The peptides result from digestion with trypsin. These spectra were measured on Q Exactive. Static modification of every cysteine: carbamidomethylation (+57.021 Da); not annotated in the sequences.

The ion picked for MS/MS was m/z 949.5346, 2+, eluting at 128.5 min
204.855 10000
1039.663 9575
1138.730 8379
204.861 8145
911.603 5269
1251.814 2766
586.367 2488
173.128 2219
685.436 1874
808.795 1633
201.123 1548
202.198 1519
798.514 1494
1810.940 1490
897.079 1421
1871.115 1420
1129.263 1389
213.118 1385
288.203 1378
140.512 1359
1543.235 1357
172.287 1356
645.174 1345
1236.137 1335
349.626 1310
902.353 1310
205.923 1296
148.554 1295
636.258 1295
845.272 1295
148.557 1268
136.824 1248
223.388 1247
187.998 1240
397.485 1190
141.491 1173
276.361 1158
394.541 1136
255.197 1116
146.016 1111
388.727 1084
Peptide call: SLDDDTIVQLLVQGILR
Match confidence: confident, 99%
Precursor error: +1.4 ppm
Matched intensity: 40%
Bonds covered: 9 of 16
Order not shown by the fragments: S1-L2, D3-T6, Q13-I15, L16-R17
Assignments: {"1039.66": "y9", "1138.73": "y10", "911.60": "y8", "1251.81": "y11", "586.37": "y5", "173.13": "a2", "685.44": "y6", "201.12": "b2", "798.51": "y7", "288.20": "y2"}